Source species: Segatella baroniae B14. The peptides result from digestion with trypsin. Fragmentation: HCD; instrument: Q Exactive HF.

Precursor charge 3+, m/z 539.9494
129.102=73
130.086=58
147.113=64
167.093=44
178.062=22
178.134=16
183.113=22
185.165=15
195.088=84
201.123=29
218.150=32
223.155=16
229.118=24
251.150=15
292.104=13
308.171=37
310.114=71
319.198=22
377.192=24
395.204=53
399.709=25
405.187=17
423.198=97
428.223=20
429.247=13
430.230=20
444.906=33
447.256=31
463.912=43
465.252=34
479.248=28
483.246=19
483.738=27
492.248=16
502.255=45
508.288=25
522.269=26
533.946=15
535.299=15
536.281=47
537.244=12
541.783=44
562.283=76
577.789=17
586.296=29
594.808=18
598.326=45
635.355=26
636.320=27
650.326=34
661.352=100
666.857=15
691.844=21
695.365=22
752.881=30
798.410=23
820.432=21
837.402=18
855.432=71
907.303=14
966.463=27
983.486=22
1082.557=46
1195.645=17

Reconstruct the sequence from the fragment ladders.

Neutral mass 1616.826 Da (precursor m/z 539.9494, 3+).

Stepping through the y ions from the C-terminus, beginning from water plus a proton (19.018):
y1 147.113: +128.095 = K
y2 218.150: +71.037 = A
y3 319.198: +101.048 = T
y4 447.256: +128.058 = Q
y5 562.283: +115.027 = D
y6 661.352: +99.069 = V
y7 798.410: +137.058 = H
y8 855.432: +57.022 = G
y9 983.486: +128.054 = Q
y10 1082.557: +99.071 = V
y11 1195.645: +113.088 = L/I
Remaining mass between the last y ion and MH+: 422.19 = a gap of unknown composition

The b series goes from the N-terminus, and its starting value is a proton (1.007):
b2 229.118: +228.111 = a gap consistent with D + L/I, or E + V, or M + P
b4 423.198: +194.080 = a gap consistent with G + H
b5 536.281: +113.083 = L/I
b6 635.355: +99.074 = V
b8 820.432: +185.077 = a gap consistent with A + N, or G + Q

These steps get as far as [228.111 Da][194.080 Da]LVQGHVDQTAK, leaving the gaps open. Read L as L or I.

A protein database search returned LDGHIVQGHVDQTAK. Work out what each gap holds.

The gap of 228.111 is LD, calculated 228.111.
The gap of 194.080 is GH, calculated 194.080.
Its calculated mass is 1616.827 Da, and the precursor gives 1616.826.

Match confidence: confident, 99%
Interpreted peaks: 129.10 is y1-H2O, 130.09 is y1-NH3, 147.11 is y1, 167.09 is internal GH-CO, 195.09 is internal GH, 201.12 is a2, 218.15 is y2, 223.16 is internal HI-CO, 229.12 is b2, 251.15 is internal HI, 308.17 is internal GHI, 310.11 is internal DGH, 319.20 is y3, 395.20 is a4, 399.71 is y7^2, 405.19 is b4-H2O, 423.20 is b4, 428.22 is y8^2, 429.25 is y4-H2O, 430.23 is y4-NH3, 444.91 is y12^3, 447.26 is y4, 463.91 is y13^3, 479.25 is b9^2, 483.25 is y9-H2O^2, 483.74 is y9-NH3^2, 492.25 is y9^2, 502.26 is y14^3, 508.29 is a5, 533.95 is prec-H2O^3, 536.28 is b5, 541.78 is y10^2, 562.28 is y5, 577.79 is b11-NH3^2, 586.30 is b11^2, 598.33 is y11^2, 635.36 is b6, 650.33 is b12^2, 661.35 is y6, 666.86 is y12^2, 691.84 is b13-H2O^2, 695.37 is y13^2, 752.88 is y14^2, 798.41 is y7, 820.43 is b8, 855.43 is y8, 966.46 is y9-NH3, 983.49 is y9, 1082.56 is y10, 1195.65 is y11